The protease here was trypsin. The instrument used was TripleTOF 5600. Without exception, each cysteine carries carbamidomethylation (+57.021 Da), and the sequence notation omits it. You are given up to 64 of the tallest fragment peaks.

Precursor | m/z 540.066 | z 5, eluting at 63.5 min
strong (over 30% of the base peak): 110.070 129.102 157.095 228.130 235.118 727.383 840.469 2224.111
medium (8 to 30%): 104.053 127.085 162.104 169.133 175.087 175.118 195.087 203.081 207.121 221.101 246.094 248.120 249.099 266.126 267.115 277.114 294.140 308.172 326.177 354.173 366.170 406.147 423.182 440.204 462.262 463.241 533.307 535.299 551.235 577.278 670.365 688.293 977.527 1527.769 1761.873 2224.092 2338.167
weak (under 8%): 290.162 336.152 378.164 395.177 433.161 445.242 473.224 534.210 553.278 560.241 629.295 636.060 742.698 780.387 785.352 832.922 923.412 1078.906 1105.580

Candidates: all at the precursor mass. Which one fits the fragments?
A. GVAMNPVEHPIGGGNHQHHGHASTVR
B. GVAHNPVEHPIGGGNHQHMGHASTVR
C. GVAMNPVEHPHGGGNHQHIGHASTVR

Which one? C, GVAMNPVEHPHGGGNHQHIGHASTVR. In terms of matched b and y ions, the counts are 12 for A, 7 for B and 16 for C.

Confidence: firm
Peak identities: 104.053 (immonium M), 110.070 (immonium H), 129.102 (a2), 157.095 (b2), 175.118 (y1), 195.087 (int(HG)), 228.130 (b3), 235.118 (int(HP)), 266.126 (int(HQ)), 308.172 (int(HIG)), 445.242 (y4-NH3), 462.262 (y4), 473.224 (b5), 533.307 (y5), 670.365 (y6), 727.383 (y7), 832.922 (y16^2), 840.469 (y8), 977.527 (y9), 1105.580 (y10), 1527.769 (y15), 1761.873 (y17), 2224.092 (y21), 2338.167 (y22)